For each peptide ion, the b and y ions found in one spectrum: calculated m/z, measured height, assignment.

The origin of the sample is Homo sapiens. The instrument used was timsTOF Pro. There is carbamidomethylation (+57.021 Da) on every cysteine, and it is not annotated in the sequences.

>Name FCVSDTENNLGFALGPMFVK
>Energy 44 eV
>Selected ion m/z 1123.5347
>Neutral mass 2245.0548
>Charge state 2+
Ion m/z | height % | assignment
308.11 | 10.0 | b2
393.25 | 65.0 | y3
407.17 | 75.0 | b3
494.21 | 11.0 | b4
609.23 | 76.0 | b5
621.34 | 67.0 | y5
678.36 | 100.0 | y6
791.45 | 50.0 | y7
862.49 | 60.0 | y8
953.37 | 19.0 | b8
1009.55 | 22.0 | y9
1066.58 | 48.0 | y10
1179.66 | 41.0 | y11
1180.49 | 22.0 | b10
1293.70 | 11.0 | y12
1384.58 | 70.0 | b12
1407.75 | 20.0 | y13
1536.79 | 41.0 | y14
1568.70 | 43.0 | b14
1625.73 | 48.0 | b15
1637.84 | 25.0 | y15

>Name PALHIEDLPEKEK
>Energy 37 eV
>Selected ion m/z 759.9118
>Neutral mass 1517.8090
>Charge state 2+
Ion m/z | height % | assignment
276.16 | 19.4 | y2
282.18 | 40.0 | b3
404.25 | 32.9 | y3
419.24 | 100.0 | b4
532.32 | 23.5 | b5
533.29 | 21.2 | y4
630.35 | 30.0 | y5
661.37 | 18.2 | b6
743.43 | 41.8 | y6
776.39 | 17.1 | b7
858.46 | 5.3 | y7
889.48 | 25.9 | b8
987.50 | 15.3 | y8
1100.58 | 39.4 | y9
1115.57 | 21.2 | b10
1237.64 | 15.3 | y10
1372.71 | 5.9 | b12
1421.76 | 21.8 | y12

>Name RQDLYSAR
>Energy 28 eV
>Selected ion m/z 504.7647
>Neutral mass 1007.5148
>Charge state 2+
Ion m/z | height % | assignment
175.12 | 42.8 | y1
333.19 | 58.7 | y3
400.19 | 33.3 | b3
496.25 | 100.0 | y4
513.28 | 14.3 | b4
609.34 | 54.0 | y5
676.34 | 47.6 | b5
724.36 | 20.6 | y6
763.37 | 29.4 | b6
834.41 | 33.3 | b7
852.42 | 23.0 | y7

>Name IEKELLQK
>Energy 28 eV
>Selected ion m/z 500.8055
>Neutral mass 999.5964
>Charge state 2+
Ion m/z | height % | assignment
275.17 | 47.5 | y2
371.23 | 22.3 | b3
388.26 | 47.5 | y3
500.27 | 19.4 | b4
501.34 | 100.0 | y4
613.36 | 35.3 | b5
630.38 | 38.8 | y5
726.44 | 16.6 | b6
758.48 | 35.3 | y6
854.50 | 13.0 | b7